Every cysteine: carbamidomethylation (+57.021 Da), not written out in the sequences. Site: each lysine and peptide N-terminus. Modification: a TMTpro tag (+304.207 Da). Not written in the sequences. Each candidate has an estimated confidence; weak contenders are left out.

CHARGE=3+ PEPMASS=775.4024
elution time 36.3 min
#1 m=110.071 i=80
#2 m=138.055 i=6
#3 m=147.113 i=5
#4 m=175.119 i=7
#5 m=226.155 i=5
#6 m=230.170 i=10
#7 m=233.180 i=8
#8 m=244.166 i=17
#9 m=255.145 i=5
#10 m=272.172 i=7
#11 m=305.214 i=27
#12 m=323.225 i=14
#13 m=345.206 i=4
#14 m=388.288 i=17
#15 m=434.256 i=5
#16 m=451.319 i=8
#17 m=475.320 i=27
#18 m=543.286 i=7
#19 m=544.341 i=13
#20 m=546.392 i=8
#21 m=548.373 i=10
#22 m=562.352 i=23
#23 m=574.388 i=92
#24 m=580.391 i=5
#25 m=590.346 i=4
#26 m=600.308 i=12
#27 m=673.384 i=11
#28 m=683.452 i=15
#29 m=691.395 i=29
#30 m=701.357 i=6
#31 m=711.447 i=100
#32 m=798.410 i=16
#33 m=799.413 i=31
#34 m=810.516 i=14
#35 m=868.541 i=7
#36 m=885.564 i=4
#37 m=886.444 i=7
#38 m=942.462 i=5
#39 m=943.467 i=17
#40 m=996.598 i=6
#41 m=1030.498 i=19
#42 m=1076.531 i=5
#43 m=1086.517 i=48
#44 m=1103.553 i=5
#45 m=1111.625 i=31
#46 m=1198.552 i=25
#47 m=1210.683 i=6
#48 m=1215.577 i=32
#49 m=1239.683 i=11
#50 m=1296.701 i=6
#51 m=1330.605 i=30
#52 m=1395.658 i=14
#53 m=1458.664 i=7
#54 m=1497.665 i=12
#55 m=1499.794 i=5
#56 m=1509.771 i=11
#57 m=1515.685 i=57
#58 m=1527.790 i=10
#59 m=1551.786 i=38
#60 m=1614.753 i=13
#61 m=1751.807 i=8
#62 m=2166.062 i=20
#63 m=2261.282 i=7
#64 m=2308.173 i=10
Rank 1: GLVHVGQDQGSGSPTGPSSPR
Chance of being right: 99%
Formula: C91[13C]7H159N29[15N]2O34; Monoisotopic mass: 2323.1841 Da; Precursor mass error: +0.5 ppm; Bond coverage: 12 of 20; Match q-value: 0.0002; Source protein: Mitochondrial potassium channel (Ccdc51, Q5PPN7); Protein positions: 271-291; Species: Rattus norvegicus; Residues the ladder does not order: G1-L2, G6-Q9, G10-S11, G12-S13, P17-S19
Explained peaks: 110.071 (H immonium), 175.119 (y1), 255.145 (y2-NH3), 272.172 (y2), 305.214 (cleaved tag), 475.320 (b2), 543.286 (y5), 546.392 (a3), 574.388 (b3), 600.308 (y6), 683.452 (a4), 701.357 (y7), 711.447 (b4), 798.410 (y8), 810.516 (b5), 942.462 (y10), 1086.517 (y12), 1497.665 (y16-NH3), 1509.771 (b13-NH3)

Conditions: Material from Rattus norvegicus was analysed. The enzyme used for digestion was trypsin. Acquisition was done on Q Exactive HF.